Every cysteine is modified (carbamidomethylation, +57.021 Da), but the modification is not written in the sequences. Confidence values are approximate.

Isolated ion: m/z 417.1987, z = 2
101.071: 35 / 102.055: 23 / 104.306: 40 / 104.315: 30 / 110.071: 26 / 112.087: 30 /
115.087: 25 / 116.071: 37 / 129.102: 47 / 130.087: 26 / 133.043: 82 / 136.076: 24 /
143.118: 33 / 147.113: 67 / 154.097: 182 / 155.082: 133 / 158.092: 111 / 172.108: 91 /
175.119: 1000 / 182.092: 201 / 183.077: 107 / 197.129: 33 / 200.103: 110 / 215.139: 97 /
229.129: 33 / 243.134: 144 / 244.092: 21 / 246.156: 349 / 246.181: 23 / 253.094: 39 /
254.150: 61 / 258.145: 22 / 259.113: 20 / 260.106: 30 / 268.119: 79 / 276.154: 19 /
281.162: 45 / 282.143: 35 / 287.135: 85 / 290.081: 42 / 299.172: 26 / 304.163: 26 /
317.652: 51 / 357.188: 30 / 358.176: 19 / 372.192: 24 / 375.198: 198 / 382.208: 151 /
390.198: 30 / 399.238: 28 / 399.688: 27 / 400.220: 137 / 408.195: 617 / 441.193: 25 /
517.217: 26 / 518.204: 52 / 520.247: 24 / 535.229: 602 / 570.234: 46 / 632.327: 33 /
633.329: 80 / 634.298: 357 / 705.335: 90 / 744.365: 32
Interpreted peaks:
175.119  y1
246.156  y2
375.198  y3
535.229  y4
268.119  y4(2+)
634.298  y5
317.652  y5(2+)
705.335  y6
200.103  b2
299.172  b3
158.092  y1-NH3
229.129  y2-NH3
357.188  y3-H2O
358.176  y3-NH3
517.217  y4-H2O
518.204  y4-NH3
259.113  y4-H2O(2+)
182.092  b2-H2O
183.077  b2-NH3
281.162  b3-H2O
282.143  b3-NH3
441.193  b4-H2O
570.234  b5-H2O
101.071  a1
172.108  a2
408.195  p-H2O(2+)
260.106  int VC
290.081  int CE
102.055  immonium E
112.087  immonium R-NH3
133.043  immonium C(cam)
Best hit: QAVCEAR [99%]
Mods: only the fixed ones
Molecular formula: C32H56N12O12S
Precursor error: -3.9 ppm
Intensity explained: 72%
Bonds covered: 6 of 6
Species: Homo sapiens
Precursor neutral mass: 832.383 Da

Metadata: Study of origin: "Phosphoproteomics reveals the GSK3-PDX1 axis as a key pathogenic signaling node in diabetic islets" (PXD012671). Species in the dataset: Homo sapiens and Mus musculus. The sample: material: pancreatic islets. Digestion: trypsin. The spectra come from Q Exactive, and fragmentation was by HCD.